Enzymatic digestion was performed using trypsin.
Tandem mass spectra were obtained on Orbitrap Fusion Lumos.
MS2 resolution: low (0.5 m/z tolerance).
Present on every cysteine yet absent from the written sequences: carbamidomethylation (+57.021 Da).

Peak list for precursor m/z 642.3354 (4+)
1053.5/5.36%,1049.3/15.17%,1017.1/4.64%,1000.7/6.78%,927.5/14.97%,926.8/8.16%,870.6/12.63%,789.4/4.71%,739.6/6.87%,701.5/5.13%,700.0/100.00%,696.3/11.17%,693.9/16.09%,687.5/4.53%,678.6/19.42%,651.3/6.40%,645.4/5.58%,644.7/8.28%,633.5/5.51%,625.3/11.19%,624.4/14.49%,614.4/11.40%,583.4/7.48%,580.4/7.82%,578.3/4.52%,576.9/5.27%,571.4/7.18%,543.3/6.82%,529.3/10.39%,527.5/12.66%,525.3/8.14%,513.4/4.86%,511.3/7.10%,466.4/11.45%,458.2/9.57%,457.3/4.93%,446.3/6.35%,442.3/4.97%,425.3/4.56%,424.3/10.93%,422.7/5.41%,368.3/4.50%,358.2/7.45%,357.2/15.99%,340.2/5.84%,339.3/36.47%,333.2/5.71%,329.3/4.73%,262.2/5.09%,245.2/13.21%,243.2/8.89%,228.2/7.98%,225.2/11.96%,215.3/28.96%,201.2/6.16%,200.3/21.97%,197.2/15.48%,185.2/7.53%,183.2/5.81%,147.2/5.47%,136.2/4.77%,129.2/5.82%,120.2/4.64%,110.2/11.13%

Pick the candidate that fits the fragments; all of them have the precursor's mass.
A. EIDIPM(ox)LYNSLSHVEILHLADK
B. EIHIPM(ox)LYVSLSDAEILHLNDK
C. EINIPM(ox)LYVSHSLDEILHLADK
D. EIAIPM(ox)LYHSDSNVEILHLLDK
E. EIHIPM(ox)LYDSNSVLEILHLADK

The answer is C.

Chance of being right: 0.99
Marked peaks: 700.0: y18+++; 339.3: b3-H2O; 215.3: a2; 357.2: b3; 1049.3: y18++; 245.2: y2-NH3; 527.5: y9++; 870.6: y15++ or b15-H2O++; 225.2: b2-H2O; 110.2: immonium H; 243.2: b2; 926.8: y16++ or b16-H2O++; 583.4: y5; 1000.7: y17++; 446.3: y4; 333.2: y3; 147.2: y1; 1053.5: y9; 262.2: y2; 136.2: immonium Y; 329.3: a3